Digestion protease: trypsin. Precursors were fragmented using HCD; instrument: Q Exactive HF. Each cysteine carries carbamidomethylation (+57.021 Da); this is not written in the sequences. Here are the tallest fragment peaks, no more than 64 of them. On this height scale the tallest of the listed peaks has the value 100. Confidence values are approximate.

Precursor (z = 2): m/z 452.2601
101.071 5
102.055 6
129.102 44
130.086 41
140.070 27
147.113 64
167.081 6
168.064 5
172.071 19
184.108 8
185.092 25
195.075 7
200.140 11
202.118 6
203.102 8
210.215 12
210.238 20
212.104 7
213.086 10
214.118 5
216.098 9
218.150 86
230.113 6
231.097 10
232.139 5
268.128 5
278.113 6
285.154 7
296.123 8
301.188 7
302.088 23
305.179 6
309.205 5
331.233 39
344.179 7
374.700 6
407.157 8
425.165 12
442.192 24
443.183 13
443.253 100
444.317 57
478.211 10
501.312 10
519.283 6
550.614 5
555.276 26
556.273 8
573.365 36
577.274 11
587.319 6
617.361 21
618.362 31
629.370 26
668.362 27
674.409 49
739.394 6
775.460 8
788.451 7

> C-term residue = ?
Lysine, K.

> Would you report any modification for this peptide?
None to report.

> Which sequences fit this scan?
{"QTTELLAK": "99%"}

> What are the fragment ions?
147.113 -> y1; 218.150 -> y2; 331.233 -> y3; 444.317 -> y4; 573.365 -> y5; 674.409 -> y6; 775.460 -> y7; 230.113 -> b2; 129.102 -> y1-H2O; 130.086 -> y1-NH3; 200.140 -> y2-H2O; 212.104 -> b2-H2O; 213.086 -> b2-NH3; 442.192 -> b4-H2O; 443.183 -> b4-NH3; 555.276 -> b5-H2O; 668.362 -> b6-H2O; 739.394 -> b7-H2O; 101.071 -> a1; 202.118 -> a2; 443.253 -> precursor-H2O²⁺; 185.092 -> internal-TT-H2O; 203.102 -> internal-TT; 231.097 -> internal-TE; 344.179 -> internal-TEL; 102.055 -> immonium E